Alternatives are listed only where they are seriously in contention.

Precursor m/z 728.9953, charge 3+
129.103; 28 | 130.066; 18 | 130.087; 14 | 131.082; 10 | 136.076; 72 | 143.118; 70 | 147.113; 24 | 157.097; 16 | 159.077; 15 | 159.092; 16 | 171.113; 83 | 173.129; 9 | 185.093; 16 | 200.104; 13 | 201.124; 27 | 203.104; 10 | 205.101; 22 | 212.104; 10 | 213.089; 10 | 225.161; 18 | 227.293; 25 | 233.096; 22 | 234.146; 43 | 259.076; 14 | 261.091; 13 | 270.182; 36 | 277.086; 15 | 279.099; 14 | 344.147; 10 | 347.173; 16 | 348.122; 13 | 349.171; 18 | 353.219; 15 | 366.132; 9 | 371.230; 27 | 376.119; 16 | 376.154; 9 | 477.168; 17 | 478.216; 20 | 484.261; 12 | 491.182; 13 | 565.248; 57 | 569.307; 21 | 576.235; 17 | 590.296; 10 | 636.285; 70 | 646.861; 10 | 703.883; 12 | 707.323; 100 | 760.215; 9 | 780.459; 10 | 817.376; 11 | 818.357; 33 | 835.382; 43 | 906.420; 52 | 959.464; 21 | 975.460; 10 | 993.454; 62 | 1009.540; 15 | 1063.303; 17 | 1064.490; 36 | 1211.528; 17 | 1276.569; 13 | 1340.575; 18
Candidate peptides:
* GLVTMEDVEM(ox)ASAQAASEDSK, very strong, 99%
Molecular formula: C87H145N23O38S2
Monoisotopic mass: 2183.9562 Da
Precursor mass error: +3.6 ppm
Intensity explained: 74%
Precursor neutral mass: 2183.964 Da
Annotated peaks: y1 147.113; y2 234.146; y3 349.171; y4 478.216; y5 565.248; y6 636.285; y7 707.323; y8 835.382; y9 906.420; y10 993.454; y11 1064.490; y12 1211.528; y13 1340.575; b2 171.113; b3 270.182; b4 371.230; y1-H2O 129.103; y1-NH3 130.087; y8-H2O 817.376; y8-NH3 818.357; y13-CH4SO 1276.569; b4-H2O 353.219; b5-H2O 484.261; a2 143.118; internal AS-CO 131.082; internal AS 159.077; internal VT-CO 173.129; internal AQ 200.104; internal VT 201.124; internal TM-CO 205.101; internal TM 233.096; internal EM(ox)-H2O 259.076; internal ME 261.091; internal EM(ox) 277.086; internal EDV 344.147; internal EM(ox)A 348.122; internal MED 376.119; internal VEM(ox) 376.154; internal TMED 477.168; internal DVEM(ox) 491.182

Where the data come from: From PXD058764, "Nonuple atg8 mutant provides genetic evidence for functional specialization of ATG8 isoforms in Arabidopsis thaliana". The specimen is from Arabidopsis thaliana. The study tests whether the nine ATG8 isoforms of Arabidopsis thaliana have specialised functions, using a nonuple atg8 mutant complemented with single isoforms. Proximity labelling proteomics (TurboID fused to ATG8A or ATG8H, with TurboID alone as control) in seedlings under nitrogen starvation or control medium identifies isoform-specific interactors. Sample details: strain: Col-0; material: seedlings, 7-day-old; extract: streptavidin pull-down of biotinylated proteins, on-bead trypsin digest. Digestion enzyme: trypsin. These are HCD spectra acquired on Orbitrap Exploris 480.